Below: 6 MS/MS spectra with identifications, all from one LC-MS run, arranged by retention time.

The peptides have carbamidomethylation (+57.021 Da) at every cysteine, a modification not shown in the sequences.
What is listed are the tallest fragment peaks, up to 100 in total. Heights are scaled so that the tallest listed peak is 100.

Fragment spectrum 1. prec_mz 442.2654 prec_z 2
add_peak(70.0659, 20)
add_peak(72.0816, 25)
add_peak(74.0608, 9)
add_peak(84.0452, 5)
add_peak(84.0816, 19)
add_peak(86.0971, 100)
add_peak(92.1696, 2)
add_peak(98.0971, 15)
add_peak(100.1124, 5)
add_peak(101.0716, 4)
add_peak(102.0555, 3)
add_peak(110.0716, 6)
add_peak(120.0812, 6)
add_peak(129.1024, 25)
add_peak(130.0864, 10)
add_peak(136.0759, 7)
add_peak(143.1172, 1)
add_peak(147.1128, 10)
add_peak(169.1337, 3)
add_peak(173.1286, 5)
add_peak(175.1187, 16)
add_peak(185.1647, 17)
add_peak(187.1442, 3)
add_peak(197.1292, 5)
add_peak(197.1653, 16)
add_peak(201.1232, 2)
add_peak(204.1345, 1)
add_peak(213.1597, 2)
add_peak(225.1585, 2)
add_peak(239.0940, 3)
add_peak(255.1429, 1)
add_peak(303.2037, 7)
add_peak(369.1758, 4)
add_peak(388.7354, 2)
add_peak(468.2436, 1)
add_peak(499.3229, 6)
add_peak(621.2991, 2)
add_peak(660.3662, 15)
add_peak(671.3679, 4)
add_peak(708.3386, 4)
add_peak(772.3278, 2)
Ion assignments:
* 147.1128 = y1 +K
* 204.1345 = y2 +G
* 303.2037 = y3 +V
* 499.3229 = y5 +PV
* 671.3679 = y7 +GD
* 213.1597 = b2 +IV
* 129.1024 = y1-H2O
* 130.0864 = y1-NH3
* 185.1647 = a2
* 169.1337 = int PV-CO
* 197.1292 = int PV
* 369.1758 = int VGDP
* 70.0659 = immonium P
* 72.0816 = immonium V
* 84.0816 = immonium K-NH3
* 86.0971 = immonium L/I
Putative peptide: IVGDPVVGK, probability 0.98
Mods: none; Matched intensity: 65%; Bonds covered: 5 of 8; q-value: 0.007

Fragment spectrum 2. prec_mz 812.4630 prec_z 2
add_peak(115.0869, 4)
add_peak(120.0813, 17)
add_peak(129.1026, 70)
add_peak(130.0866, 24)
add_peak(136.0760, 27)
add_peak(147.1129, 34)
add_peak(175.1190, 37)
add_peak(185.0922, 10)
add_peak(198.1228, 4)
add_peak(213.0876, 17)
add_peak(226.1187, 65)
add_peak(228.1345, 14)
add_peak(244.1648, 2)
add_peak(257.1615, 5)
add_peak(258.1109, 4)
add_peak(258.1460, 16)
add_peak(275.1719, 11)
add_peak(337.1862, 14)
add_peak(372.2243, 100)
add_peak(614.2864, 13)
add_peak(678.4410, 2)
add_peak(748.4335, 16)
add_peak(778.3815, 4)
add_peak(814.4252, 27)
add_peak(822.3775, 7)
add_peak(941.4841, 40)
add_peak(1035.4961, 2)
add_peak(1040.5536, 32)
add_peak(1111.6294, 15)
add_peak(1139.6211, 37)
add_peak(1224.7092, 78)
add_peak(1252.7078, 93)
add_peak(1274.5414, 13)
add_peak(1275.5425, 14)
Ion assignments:
* 147.1129 = y1 +K
* 275.1719 = y2 +Q
* 372.2243 = y3 +P
* 228.1345 = b3 +VAG
* 941.4841 = b10
* 1040.5536 = b11 +V
* 1139.6211 = b12 +V
* 1252.7078 = b13 +L
* 129.1026 = y1-H2O
* 130.0866 = y1-NH3
* 257.1615 = y2-H2O
* 258.1460 = y2-NH3
* 1111.6294 = a12
* 1224.7092 = a13
* 198.1228 = int PQ-CO
* 226.1187 = int PQ
Putative peptide: VAGLTGNRGDVVLPQK, probability 0.90
Mods: none; Matched intensity: 73%; Bonds covered: 7 of 15; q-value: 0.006

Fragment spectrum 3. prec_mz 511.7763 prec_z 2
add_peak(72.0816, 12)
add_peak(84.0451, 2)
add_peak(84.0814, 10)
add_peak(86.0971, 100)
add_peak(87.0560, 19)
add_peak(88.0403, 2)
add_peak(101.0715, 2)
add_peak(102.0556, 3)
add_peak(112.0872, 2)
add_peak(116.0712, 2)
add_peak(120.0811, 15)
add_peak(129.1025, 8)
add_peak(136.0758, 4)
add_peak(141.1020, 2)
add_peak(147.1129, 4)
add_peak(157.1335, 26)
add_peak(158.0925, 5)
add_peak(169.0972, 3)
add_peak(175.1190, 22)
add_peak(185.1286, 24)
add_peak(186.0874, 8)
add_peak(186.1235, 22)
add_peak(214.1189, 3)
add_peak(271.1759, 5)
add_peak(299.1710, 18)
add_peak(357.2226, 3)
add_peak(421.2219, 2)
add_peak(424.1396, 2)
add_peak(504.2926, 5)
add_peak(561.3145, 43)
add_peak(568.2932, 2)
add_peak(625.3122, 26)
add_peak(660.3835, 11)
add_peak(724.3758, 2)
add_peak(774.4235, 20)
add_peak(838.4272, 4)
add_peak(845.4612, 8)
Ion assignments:
* 175.1190 = y1 +R
* 421.2219 = y3 +VM[Oxidation]
* 568.2932 = y4 +F
* 625.3122 = y5 +G
* 724.3758 = y6 +V
* 838.4272 = y7 +N
* 185.1286 = b2 +LA
* 299.1710 = b3 +N
* 158.0925 = y1-NH3
* 357.2226 = y3-CH4SO
* 504.2926 = y4-CH4SO
* 561.3145 = y5-CH4SO
* 660.3835 = y6-CH4SO
* 774.4235 = y7-CH4SO
* 845.4612 = y8-CH4SO
* 157.1335 = a2
* 271.1759 = a3
* 186.0874 = int AN
* 186.1235 = int NV-CO
* 214.1189 = int NV
* 72.0816 = immonium V
* 86.0971 = immonium L/I
* 87.0560 = immonium N
* 112.0872 = immonium R-NH3
* 120.0811 = immonium F
Putative peptide: LANVGFVM[Oxidation]R, probability 0.99
Mods: oxidation on M8; Matched intensity: 90%; Bonds covered: 6 of 8; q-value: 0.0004

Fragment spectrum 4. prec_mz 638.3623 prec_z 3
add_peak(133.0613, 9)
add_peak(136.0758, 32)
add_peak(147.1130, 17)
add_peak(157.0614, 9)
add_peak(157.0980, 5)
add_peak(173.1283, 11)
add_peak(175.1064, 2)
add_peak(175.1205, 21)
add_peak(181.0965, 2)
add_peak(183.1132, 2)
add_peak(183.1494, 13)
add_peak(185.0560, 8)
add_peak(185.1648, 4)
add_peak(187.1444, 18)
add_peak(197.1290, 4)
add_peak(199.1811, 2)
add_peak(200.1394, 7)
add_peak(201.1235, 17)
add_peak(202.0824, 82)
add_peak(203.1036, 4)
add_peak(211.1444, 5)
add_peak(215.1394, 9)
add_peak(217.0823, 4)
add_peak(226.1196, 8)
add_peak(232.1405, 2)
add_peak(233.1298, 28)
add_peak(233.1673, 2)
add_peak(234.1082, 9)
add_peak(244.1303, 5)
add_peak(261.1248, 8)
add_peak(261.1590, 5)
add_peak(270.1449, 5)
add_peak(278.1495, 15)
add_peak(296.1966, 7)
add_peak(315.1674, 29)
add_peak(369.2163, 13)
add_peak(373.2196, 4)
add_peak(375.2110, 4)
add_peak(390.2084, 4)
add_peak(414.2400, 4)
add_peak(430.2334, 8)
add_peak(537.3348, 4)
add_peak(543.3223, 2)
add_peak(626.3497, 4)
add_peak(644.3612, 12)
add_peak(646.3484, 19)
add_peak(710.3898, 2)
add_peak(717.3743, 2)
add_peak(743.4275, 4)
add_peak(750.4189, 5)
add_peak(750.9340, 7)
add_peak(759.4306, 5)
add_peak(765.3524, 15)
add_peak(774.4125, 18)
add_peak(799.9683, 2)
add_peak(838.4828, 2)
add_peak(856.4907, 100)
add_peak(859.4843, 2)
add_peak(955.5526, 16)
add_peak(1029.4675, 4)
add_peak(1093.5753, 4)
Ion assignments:
* 147.1130 = y1 +K
* 646.3484 = y6
* 759.4306 = y7 +L
* 856.4907 = y8 +P
* 955.5526 = y9 +V
* 750.4189 = y14++
* 799.9683 = y15++ +V
* 202.0824 = b2 +SN
* 315.1674 = b3 +L
* 414.2400 = b4 +V
* 838.4828 = y8-H2O
* 185.0560 = b2-NH3
* 157.0980 = int GV
* 173.1283 = int VT-CO
* 183.1132 = int VT-H2O
* 183.1494 = int PL-CO
* 187.1444 = int TL-CO
* 197.1290 = int VP
* 201.1235 = int VT
* 211.1444 = int PL
* 215.1394 = int TL
* 244.1303 = int DK
* 430.2334 = int SDKV
Putative peptide: SNLVTLSDKVPLSQQGVK, probability 0.90
Mods: none; Matched intensity: 57%; Bonds covered: 8 of 17; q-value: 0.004

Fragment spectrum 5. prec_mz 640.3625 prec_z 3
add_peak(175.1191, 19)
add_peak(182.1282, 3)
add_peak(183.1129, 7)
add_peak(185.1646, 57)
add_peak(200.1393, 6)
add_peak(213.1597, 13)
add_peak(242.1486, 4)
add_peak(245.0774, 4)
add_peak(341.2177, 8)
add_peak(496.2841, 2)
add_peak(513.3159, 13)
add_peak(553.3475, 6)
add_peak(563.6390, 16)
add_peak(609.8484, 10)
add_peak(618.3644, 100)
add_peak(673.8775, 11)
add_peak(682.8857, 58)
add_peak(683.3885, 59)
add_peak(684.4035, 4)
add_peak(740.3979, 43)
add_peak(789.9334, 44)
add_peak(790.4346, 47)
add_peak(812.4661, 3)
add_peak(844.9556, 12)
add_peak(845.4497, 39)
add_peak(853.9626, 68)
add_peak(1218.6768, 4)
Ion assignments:
* 175.1191 = y1 +R
* 513.3159 = y4 +PLQ
* 812.4661 = y7 +EGL
* 618.3644 = y11++
* 682.8857 = y12++ +E
* 740.3979 = y13++ +D
* 789.9334 = y14++ +V
* 853.9626 = y15++ +Q
* 213.1597 = b2 +VI
* 341.2177 = b3 +Q
* 496.2841 = y4-NH3
* 609.8484 = y11-NH3++
* 673.8775 = y12-H2O++
* 844.9556 = y15-H2O++
* 845.4497 = y15-NH3++
* 185.1646 = a2
* 242.1486 = int IQ
* 245.0774 = int DE
* 683.3885 = y12++ M+1
* 790.4346 = y14++ M+1
Putative peptide: VIQVDEPGLREGLPLQR, probability 0.99
Mods: none; Matched intensity: 93%; Bonds covered: 8 of 16; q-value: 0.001

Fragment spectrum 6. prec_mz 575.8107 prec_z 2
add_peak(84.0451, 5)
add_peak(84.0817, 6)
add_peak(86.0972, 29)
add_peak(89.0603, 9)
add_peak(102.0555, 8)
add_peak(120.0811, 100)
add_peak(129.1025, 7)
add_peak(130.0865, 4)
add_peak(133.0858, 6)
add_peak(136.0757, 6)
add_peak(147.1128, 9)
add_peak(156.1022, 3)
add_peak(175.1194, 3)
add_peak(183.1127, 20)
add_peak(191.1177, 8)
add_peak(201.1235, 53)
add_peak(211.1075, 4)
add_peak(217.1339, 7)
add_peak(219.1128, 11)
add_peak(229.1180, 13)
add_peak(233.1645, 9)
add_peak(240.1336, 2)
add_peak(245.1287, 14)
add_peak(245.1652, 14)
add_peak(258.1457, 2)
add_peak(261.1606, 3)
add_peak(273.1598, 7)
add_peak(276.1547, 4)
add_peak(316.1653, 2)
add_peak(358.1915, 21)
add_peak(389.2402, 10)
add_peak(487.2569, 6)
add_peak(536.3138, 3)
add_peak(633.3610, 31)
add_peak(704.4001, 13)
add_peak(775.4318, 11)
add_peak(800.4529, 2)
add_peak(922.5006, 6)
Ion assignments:
* 147.1128 = y1 +K
* 276.1547 = y2 +E
* 389.2402 = y3 +L
* 536.3138 = y4 +F
* 633.3610 = y5 +P
* 704.4001 = y6 +A
* 775.4318 = y7 +A
* 922.5006 = y8 +F
* 229.1180 = b2 +EV
* 129.1025 = y1-H2O
* 130.0865 = y1-NH3
* 258.1457 = y2-H2O
* 211.1075 = b2-H2O
* 102.0555 = a1
* 201.1235 = a2
* 191.1177 = int FA-CO
* 217.1339 = int PF-CO
* 219.1128 = int FA
* 233.1645 = int FL-CO
* 240.1336 = int AAP
* 245.1287 = int PF
* 261.1606 = int FL
* 316.1653 = int APF
* 487.2569 = int PFLE
* 84.0451 = immonium E-H2O
* 84.0817 = immonium K-NH3
* 86.0972 = immonium L/I
* 120.0811 = immonium F
Putative peptide: EVFAAPFLEK, probability 0.99
Mods: none; Matched intensity: 81%; Bonds covered: 8 of 9; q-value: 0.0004

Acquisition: Material from Leishmania mexicana MHOM/GT/2001/U1103 was analysed. Experimental condition: run type: fraction series; time: promastigote stage; material: deflagellated cell bodies; extract: detergent-soluble (1% octylglucoside supernatant); fraction: gel slice 3. The peptides result from digestion with trypsin. MS/MS acquired on Q Exactive.